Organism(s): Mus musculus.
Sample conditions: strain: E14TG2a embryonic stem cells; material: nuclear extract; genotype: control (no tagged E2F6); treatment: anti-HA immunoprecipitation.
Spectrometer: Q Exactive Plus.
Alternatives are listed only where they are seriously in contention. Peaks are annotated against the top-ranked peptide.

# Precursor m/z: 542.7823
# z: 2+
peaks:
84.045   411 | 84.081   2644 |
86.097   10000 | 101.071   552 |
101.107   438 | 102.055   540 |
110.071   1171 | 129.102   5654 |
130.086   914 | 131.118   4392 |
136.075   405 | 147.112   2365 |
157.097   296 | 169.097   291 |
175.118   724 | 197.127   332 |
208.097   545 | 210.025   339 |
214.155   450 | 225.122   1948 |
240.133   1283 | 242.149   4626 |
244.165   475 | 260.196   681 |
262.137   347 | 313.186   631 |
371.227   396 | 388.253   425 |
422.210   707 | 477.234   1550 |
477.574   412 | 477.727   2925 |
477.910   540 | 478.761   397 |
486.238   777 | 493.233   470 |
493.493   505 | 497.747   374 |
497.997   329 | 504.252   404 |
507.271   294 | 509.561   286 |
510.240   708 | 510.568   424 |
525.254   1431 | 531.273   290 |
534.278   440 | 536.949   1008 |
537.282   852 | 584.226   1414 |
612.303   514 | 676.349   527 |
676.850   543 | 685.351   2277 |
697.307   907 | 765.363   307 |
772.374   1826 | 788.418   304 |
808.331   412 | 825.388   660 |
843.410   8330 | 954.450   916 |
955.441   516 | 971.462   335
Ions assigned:
y1 147.112
y2 260.196
y3 388.253
y6 772.374
y7 843.410
y7(2+) 422.210
y8 971.462
y8(2+) 486.238
b2 242.149
b3 313.186
b6 697.307
y1-H2O 129.102
y1-NH3 130.086
y3-NH3 371.227
y8-NH3 954.450
y8-H2O(2+) 477.234
y8-NH3(2+) 477.727
b2-NH3 225.122
b7-NH3 808.331
a2 214.155
Imm-Q-NH3 84.045
Imm-K-NH3 84.081
Imm-L/I 86.097
Imm-Q 101.071
Imm-K 101.107
Imm-H 110.071
y8-NH3 iso1 955.441
Peptide: LQASC(cam)HQLK
Conf.: 0.99
Modifications: carbamidomethylation on C5
Precursor error: +0.5 ppm
Bonds covered: 6 of 8
Protein: Nucleolar protein 6 (Nol6, Q8R5K4)
Neutral mass: 1083.550 Da